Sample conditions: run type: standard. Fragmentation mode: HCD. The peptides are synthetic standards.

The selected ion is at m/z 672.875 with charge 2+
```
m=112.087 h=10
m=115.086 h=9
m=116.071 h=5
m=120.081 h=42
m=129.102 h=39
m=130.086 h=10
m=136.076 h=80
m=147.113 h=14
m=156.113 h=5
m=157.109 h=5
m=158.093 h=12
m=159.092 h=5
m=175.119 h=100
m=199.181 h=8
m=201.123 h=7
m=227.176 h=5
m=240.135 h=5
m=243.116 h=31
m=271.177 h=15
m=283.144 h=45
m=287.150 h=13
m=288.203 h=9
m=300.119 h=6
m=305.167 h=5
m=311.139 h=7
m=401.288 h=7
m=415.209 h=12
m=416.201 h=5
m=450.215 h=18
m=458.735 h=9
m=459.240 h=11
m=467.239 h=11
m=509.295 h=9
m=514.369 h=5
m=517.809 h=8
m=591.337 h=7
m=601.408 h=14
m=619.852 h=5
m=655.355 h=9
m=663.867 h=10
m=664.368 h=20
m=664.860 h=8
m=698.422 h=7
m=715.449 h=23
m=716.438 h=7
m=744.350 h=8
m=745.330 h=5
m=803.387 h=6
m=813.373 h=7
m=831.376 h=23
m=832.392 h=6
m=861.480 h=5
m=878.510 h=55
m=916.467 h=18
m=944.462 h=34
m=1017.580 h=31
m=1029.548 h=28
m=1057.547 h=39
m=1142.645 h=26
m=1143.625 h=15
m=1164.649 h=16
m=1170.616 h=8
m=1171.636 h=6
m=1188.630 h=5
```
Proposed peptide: YFRYNSLLIR
How sure: 99%
Close rivals: none
Modified residues: none
Monoisotopic mass: 1343.7350 Da
Cleavages seen: 9 of 9
Neutral mass: 1343.735 Da
Peak labels:
112.09	immonium R-NH3
120.08	immonium F
136.08	immonium Y
157.11	y1-H2O
158.09	y1-NH3
175.12	y1
199.18	LL-CO internal
201.12	SL internal
227.18	LL internal
271.18	y2-NH3
283.14	a2
288.20	y2
311.14	b2
401.29	y3
450.22	b3-NH3
467.24	b3
509.30	y8-NH3++
514.37	y4
517.81	y8++
591.34	y9++
601.41	y5
663.87	precursor-H2O++
664.37	precursor-NH3++
698.42	y6-NH3
715.45	y6
744.35	b5
803.39	a6
813.37	b6-H2O
831.38	b6
861.48	y7-NH3
878.51	y7
916.47	a7
944.46	b7
1017.58	y8-NH3
1029.55	a8
1057.55	b8
1164.65	y9-NH3
1170.62	b9